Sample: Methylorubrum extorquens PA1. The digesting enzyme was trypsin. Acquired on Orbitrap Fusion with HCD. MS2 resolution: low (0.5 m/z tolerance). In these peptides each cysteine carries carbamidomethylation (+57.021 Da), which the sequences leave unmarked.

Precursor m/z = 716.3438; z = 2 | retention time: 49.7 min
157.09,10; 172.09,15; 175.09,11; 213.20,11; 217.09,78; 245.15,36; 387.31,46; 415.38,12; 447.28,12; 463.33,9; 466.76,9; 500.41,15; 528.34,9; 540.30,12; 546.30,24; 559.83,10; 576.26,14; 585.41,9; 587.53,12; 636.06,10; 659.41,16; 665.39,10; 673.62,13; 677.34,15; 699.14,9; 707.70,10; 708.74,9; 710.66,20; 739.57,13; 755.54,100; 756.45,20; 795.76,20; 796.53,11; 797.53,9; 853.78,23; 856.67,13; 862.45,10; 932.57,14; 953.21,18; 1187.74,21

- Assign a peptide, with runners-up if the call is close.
  MLSDETPASLPDR [confident]

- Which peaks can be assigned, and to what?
  y1-H2O 157.09, y1 175.09, a2 217.09, b2 245.15, y3 387.31, b4 447.28, y4 500.41, b5 576.26, y5 587.53, b6-H2O 659.41, b6 677.34, precursor-H2O++ 707.70, y7 755.54, y8 856.67, b9 932.57, y11 1187.74

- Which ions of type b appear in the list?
  b2, b4, b5, b6 and b9.

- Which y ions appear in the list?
  y1, y3, y4, y5, y7, y8 and y11.